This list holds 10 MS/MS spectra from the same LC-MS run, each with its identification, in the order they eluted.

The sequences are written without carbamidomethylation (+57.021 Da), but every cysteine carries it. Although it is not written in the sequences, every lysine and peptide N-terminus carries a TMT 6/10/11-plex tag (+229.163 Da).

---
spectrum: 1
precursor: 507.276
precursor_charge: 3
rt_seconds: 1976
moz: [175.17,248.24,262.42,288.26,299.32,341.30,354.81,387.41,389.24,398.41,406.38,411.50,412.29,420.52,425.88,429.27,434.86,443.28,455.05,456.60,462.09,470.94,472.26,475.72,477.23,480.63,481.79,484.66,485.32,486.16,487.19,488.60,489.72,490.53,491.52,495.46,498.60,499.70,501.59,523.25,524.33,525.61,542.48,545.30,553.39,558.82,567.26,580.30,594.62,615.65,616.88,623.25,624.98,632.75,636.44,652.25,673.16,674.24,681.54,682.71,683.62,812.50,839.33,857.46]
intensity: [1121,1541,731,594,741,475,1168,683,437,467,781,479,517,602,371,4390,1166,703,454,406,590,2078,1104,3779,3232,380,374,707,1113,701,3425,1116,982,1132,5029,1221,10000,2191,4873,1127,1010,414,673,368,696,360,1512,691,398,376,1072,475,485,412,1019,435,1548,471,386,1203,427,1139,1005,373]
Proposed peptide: VGHGQCQHVLR (confidence 99%)
Peak identities: 175.17 y1+, 288.26 y2+, 387.41 y3+, 812.50 y6+, 470.94 y7++, 523.25 b3+, 580.30 b4+, 354.81 b5++, 434.86 b6++, 498.60 b7++, 567.26 b8++, 616.88 b9++, 495.46 a3+, 501.59 prec-H2O+++

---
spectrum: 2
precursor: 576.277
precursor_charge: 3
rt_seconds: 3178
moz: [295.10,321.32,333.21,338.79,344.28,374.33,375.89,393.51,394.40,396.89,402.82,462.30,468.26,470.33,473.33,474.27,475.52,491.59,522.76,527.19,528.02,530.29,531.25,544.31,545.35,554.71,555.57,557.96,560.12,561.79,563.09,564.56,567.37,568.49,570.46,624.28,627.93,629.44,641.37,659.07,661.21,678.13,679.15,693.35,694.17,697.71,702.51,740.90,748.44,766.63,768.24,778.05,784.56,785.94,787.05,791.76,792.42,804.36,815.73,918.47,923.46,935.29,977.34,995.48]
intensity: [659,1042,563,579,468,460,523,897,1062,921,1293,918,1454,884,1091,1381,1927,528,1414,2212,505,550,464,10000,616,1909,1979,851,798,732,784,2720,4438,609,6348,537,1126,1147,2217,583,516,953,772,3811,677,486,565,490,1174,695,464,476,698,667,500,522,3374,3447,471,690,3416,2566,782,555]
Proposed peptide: YGNEVMYNGHTGR (confidence 99%)
Peak identities: 333.21 y3+, 470.33 y4+, 527.19 y5+, 641.37 y6+, 321.32 y6++, 804.36 y7+, 402.82 y7++, 935.29 y8+, 468.26 y8++, 693.35 b4+, 792.42 b5+, 396.89 b5++, 923.46 b6+, 462.30 b6++, 629.44 b9++, 748.44 b11++, 624.28 y6-NH3+, 570.46 prec-H2O+++, 528.02 y5+ M+1, 694.17 b4+ M+1

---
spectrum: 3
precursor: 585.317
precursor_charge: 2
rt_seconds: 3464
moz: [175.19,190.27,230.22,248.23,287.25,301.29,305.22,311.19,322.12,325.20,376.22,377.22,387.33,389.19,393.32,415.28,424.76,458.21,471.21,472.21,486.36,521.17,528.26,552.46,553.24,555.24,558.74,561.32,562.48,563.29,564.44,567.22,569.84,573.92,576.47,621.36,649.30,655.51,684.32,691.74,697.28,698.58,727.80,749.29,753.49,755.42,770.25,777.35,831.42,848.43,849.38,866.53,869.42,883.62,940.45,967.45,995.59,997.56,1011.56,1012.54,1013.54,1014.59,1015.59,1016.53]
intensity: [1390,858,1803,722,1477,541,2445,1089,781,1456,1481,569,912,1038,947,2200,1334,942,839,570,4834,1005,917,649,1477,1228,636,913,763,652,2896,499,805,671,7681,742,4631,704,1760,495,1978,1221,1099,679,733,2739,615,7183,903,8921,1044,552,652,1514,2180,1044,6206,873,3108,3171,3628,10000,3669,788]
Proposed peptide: GQAYQAFR (confidence 99%)
Peak identities: 175.19 y1+, 322.12 y2+, 393.32 y3+, 521.17 y4+, 684.32 y5+, 755.42 y6+, 883.62 y7+, 287.25 b1+, 415.28 b2+, 486.36 b3+, 649.30 b4+, 777.35 b5+, 848.43 b6+, 995.59 b7+, 305.22 y2-NH3+, 376.22 y3-NH3+, 866.53 y7-NH3+, 831.42 b6-NH3+, 387.33 a2+, 621.36 a4+, 576.47 prec-H2O++, 849.38 b6+ M+1

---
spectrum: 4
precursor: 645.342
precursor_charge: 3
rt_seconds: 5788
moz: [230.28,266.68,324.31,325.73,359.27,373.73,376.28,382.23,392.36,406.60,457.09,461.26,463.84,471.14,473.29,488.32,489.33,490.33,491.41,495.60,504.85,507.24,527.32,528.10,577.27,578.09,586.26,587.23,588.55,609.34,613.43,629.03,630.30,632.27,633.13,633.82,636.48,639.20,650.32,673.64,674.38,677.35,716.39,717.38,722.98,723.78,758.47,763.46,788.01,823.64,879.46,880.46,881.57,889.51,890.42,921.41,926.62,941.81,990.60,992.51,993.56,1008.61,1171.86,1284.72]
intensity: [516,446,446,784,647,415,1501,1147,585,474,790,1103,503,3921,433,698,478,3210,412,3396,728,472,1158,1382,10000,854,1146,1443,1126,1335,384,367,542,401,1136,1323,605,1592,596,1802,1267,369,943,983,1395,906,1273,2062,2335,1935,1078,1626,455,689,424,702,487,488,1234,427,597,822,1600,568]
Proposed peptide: GETLQYSYLCNK (confidence 99%)
Peak identities: 376.28 y1+, 490.33 y2+, 650.32 y3+, 325.73 y3++, 763.46 y4+, 382.23 y4++, 926.62 y5+, 463.84 y5++, 507.24 y6++, 630.30 b4+, 758.47 b5+, 921.41 b6+, 461.26 b6++, 1008.61 b7+, 504.85 b7++, 586.26 b8++, 1284.72 b9+, 722.98 b10++, 359.27 y1-NH3+, 473.29 y2-NH3+, 632.27 y3-H2O+, 990.60 b7-H2O+, 495.60 b7-H2O++, 577.27 b8-H2O++, 633.82 b9-H2O++, 491.41 y2+ M+1

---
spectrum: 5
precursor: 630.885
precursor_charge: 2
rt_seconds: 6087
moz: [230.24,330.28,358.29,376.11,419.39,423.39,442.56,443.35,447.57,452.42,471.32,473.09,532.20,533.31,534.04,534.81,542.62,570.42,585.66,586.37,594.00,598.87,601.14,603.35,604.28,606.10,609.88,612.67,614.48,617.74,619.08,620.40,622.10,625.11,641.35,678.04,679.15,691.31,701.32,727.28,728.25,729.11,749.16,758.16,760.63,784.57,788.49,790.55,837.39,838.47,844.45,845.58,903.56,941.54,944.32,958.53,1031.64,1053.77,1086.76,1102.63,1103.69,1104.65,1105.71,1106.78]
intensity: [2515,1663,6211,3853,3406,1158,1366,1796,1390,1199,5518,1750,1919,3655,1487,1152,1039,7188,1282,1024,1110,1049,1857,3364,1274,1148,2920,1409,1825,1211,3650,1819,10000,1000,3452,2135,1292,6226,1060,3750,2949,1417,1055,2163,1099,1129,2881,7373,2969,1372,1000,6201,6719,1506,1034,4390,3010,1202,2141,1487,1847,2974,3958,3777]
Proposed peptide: QLVAFGLQR (confidence 99%)
Peak identities: 620.40 y5+, 691.31 y6+, 790.55 y7+, 903.56 y8+, 452.42 y8++, 358.29 b1+, 471.32 b2+, 570.42 b3+, 641.35 b4+, 788.49 b5+, 845.58 b6+, 958.53 b7+, 1086.76 b8+, 941.54 b7-NH3+, 330.28 a1+, 443.35 a2+, 622.10 prec-H2O++

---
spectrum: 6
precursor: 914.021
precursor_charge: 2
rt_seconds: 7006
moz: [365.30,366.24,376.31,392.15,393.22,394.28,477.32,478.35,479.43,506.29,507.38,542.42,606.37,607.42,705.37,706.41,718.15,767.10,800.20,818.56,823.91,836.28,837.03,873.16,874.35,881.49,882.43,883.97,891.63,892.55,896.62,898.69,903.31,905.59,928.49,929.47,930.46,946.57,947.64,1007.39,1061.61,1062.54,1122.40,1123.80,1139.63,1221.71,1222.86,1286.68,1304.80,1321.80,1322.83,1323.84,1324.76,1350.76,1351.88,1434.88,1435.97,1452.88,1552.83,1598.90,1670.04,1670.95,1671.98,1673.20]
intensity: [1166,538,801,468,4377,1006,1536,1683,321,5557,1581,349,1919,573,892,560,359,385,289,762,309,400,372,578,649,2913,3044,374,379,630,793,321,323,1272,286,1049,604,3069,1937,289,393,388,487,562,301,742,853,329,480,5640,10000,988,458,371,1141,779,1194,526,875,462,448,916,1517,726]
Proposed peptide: YIPYDQLVETK (confidence 99%)
Peak identities: 376.31 y1+, 477.32 y2+, 606.37 y3+, 705.37 y4+, 818.56 y5+, 946.57 y6+, 1061.61 y7+, 1321.80 y9+, 1434.88 y10+, 718.15 y10++, 393.22 b1+, 506.29 b2+, 881.49 b5+, 1221.71 b8+, 1350.76 b9+, 928.49 y6-H2O+, 929.47 y6-NH3+, 365.30 a1+, 478.35 a2+, 394.28 b1+ M+1, 507.38 b2+ M+1, 607.42 y3+ M+1, 930.46 y6-NH3+ M+1, 947.64 y6+ M+1

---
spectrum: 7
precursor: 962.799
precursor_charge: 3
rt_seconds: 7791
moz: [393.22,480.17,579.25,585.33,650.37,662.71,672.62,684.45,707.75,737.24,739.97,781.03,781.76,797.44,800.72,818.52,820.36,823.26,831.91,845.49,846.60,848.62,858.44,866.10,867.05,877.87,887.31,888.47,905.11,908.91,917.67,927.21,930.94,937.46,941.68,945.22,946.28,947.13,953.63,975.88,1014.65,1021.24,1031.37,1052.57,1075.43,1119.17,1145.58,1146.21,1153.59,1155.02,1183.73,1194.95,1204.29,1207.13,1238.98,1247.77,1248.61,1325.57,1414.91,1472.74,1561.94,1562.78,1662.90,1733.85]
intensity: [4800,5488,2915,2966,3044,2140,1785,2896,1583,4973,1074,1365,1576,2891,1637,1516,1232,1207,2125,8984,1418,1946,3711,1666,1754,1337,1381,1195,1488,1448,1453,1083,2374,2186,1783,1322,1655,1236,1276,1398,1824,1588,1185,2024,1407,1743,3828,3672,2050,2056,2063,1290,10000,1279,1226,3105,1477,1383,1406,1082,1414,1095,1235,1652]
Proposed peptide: EASSQLPLQCAFTATDAESAVSSMR (confidence 99%)
Peak identities: 393.22 y3+, 480.17 y4+, 579.25 y5+, 650.37 y6+, 937.46 y9+, 1052.57 y10+, 1153.59 y11+, 1325.57 y13+, 1472.74 y14+, 845.49 b6+, 1183.73 b9+, 1414.91 b11+, 1561.94 b12+, 781.76 b12++, 1662.90 b13+, 831.91 b13++, 1733.85 b14+, 975.88 b16++, 1075.43 b18++, 1119.17 b19++, 1155.02 b20++, 1204.29 b21++, 1247.77 b22++, 858.44 b14-H2O++, 1145.58 b20-H2O++, 737.24 y7+ or y14++, 846.60 b6+ M+1, 1562.78 b12+ M+1

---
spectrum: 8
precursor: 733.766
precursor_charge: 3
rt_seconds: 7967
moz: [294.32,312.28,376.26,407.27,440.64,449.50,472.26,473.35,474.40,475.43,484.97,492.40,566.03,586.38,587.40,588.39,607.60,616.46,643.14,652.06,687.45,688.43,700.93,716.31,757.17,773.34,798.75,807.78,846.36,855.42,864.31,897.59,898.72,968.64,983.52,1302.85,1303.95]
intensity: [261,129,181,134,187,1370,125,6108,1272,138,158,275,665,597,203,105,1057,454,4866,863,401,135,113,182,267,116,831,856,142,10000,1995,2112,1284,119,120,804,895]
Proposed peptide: EASAQGPLFTAPLTIPK (confidence 99%)
Peak identities: 376.26 y1+, 473.35 y2+, 586.38 y3+, 687.45 y4+, 897.59 y6+, 449.50 y6++, 968.64 y7+, 773.34 b6+, 983.52 b8+, 492.40 b8++, 566.03 b9++, 616.46 b10++, 1302.85 b11+, 652.06 b11++, 757.17 b13++, 807.78 b14++, 864.31 b15++, 607.60 b10-H2O++, 643.14 b11-H2O++, 798.75 b14-H2O++, 855.42 b15-H2O++, 474.40 y2+ M+1, 587.40 y3+ M+1, 688.43 y4+ M+1, 898.72 y6+ M+1

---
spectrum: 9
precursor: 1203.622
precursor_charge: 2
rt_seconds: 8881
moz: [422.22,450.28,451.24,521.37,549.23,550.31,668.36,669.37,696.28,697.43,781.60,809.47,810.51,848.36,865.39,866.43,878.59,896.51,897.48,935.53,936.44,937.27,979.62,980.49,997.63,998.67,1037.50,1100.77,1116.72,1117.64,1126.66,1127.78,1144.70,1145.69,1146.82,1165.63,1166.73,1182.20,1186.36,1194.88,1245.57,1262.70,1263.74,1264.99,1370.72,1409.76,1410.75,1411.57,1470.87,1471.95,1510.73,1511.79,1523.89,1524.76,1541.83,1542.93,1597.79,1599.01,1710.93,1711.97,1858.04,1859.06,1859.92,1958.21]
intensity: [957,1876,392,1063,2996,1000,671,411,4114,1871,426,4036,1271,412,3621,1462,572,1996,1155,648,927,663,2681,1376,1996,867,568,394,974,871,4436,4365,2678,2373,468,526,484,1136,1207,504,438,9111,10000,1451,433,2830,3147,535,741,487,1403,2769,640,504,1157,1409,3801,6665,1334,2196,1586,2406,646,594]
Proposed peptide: GYVFLSTFPQTAPYVEMAR (confidence 99%)
Peak identities: 865.39 y7+, 936.44 y8+, 1037.50 y9+, 1165.63 y10+, 1262.70 y11+, 1409.76 y12+, 1510.73 y13+, 1597.79 y14+, 1710.93 y15+, 1858.04 y16+, 450.28 b2+, 549.23 b3+, 696.28 b4+, 809.47 b5+, 896.51 b6+, 997.63 b7+, 1144.70 b8+, 1470.87 b11+, 1541.83 b12+, 848.36 y7-NH3+, 1245.57 y11-NH3+, 878.59 b6-H2O+, 979.62 b7-H2O+, 1126.66 b8-H2O+, 1523.89 b12-H2O+, 422.22 a2+, 521.37 a3+, 668.36 a4+, 781.60 a5+, 1116.72 a8+, 1194.88 prec-H2O++, 451.24 b2+ M+1, 550.31 b3+ M+1, 697.43 b4+ M+1, 810.51 b5+ M+1, 866.43 y7+ M+1, 897.48 b6+ M+1, 937.27 y8+ M+1, 980.49 b7-H2O+ M+1, 998.67 b7+ M+1, 1145.69 b8+ M+1, 1166.73 y10+ M+1, 1471.95 b11+ M+1

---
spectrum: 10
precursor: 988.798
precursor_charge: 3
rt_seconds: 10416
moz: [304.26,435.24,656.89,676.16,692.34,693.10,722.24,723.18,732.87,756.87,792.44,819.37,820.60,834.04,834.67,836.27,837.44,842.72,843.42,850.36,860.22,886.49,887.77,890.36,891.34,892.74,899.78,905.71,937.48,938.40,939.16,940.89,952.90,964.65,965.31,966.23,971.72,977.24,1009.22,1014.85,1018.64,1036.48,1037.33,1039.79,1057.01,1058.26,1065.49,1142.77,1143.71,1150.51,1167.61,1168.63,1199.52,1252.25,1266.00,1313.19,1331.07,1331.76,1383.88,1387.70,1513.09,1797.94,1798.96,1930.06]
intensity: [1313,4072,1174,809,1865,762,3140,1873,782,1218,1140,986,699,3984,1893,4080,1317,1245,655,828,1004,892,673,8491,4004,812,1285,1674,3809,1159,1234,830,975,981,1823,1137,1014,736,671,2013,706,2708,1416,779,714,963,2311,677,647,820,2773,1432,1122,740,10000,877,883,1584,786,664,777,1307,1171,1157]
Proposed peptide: NCFAPCYGLAEATLMVTCQIMER (confidence 99%)
Peak identities: 304.26 y2+, 435.24 y3+, 836.27 y6+, 937.48 y7+, 1036.48 y8+, 1167.61 y9+, 722.24 b4+, 1199.52 b8+, 656.89 b9++, 1383.88 b10+, 692.34 b10++, 756.87 b11++, 792.44 b12++, 1797.94 b14+, 899.78 b14++, 965.31 b15++, 1014.85 b16++, 1266.00 b20++, 1331.07 b21++, 1018.64 y8-H2O+, 1150.51 y9-NH3+, 834.04 b13-H2O++, 890.36 b14-H2O++, 819.37 b5+ or y6-NH3+, 723.18 b4+ M+1, 837.44 y6+ M+1, 938.40 y7+ M+1, 1037.33 y8+ M+1, 1168.63 y9+ M+1, 1798.96 b14+ M+1

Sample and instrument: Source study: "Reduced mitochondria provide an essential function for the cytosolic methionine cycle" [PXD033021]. Species of origin: Paratrimastix pyriformis. Enzymatic digestion was performed using trypsin. The mass spectrometer used was Orbitrap Fusion, with CID as the fragmentation method. MS2 resolution: low (0.5 m/z tolerance).